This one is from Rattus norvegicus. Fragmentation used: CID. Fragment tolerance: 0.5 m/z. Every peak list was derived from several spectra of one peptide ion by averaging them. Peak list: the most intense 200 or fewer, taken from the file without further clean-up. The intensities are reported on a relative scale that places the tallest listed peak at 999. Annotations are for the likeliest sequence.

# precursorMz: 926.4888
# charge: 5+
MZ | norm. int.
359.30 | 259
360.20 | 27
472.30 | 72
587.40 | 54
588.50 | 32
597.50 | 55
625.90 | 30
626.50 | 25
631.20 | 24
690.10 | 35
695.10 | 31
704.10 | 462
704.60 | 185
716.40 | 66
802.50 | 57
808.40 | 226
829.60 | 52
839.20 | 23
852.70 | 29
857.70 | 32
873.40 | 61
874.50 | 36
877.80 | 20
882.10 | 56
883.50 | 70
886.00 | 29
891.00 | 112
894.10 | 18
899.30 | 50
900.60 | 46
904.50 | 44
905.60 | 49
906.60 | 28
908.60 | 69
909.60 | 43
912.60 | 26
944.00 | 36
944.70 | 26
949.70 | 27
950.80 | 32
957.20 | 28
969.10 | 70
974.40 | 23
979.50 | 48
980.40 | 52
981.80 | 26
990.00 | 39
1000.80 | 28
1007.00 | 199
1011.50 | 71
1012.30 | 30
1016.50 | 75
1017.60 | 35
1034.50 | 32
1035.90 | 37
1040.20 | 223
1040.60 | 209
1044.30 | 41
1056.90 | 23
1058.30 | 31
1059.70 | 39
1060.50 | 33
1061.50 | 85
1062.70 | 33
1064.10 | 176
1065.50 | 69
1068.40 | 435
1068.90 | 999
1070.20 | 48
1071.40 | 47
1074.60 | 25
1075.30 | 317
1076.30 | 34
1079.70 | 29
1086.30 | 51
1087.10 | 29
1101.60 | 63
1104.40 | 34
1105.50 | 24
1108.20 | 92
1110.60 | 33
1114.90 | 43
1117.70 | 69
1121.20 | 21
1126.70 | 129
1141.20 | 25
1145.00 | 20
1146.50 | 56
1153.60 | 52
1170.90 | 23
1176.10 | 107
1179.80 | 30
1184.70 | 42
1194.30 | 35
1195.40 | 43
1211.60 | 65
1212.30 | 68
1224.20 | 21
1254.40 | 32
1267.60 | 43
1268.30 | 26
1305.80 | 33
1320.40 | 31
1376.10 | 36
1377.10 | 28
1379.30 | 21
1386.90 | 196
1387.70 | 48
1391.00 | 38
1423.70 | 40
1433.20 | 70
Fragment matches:
359.30	y3 +PSR
472.30	y4 +L
587.40	y5 +D
716.40	y6 +E
1423.70	y12
1075.30	y30³⁺
1108.20	y31³⁺ +V
908.60	b8
704.10	b14²⁺
808.40	b23³⁺
1007.00	b30³⁺
1040.20	b31³⁺ +T
1126.70	b34³⁺ +SDG
1176.10	b35³⁺ +F
1068.90	y30-H2O³⁺ or b32³⁺
909.60	b8 13C
Best candidate: KFTAPHILIATGGVPTVPHENQIPGASLGITSDGFFQLEDLPSR [almost certain]
Chemical formula: C210H327N55O63
Source protein: Glutathione reductase (Gsr, P70619)
Order taken from the database: K1-L8, I9-G13, P15-I23, P24-I30, D33-G34, F36-L38, P42-R44